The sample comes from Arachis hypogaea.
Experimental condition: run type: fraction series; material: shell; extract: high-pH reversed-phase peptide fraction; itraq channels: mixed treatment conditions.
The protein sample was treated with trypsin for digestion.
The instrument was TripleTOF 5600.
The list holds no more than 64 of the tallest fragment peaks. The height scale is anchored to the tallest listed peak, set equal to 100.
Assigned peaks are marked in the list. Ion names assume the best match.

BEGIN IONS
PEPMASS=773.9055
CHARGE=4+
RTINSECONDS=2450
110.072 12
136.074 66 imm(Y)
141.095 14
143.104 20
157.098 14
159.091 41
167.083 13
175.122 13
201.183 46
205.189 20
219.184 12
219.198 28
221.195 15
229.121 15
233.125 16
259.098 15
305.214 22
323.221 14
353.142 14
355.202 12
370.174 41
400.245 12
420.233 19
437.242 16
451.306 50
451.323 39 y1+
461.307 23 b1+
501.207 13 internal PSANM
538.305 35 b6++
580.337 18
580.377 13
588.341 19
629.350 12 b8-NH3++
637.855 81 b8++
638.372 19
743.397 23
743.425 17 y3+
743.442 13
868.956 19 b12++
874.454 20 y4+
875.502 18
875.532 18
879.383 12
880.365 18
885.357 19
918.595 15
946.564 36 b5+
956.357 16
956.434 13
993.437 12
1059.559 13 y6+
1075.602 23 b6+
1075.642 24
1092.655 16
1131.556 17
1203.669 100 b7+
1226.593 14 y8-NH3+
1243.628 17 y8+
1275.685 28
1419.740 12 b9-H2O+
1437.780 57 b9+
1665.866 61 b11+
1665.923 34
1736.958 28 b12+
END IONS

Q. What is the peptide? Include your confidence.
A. (itraq8)-RPLQFEQAYLDALPSANMYEK(itraq8) (0.99)

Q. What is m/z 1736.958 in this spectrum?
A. The peak at m/z 1736.958 is b12+: the first 12 residues (RPLQFEQAYLDA), charge 1+.

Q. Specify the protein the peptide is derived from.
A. peptidylprolyl isomerase (Ahy_A01g004005, A0A445EUW6), residues 31 to 51.

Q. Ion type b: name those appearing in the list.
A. b1, b5, b6, b7, b8, b9, b11 and b12.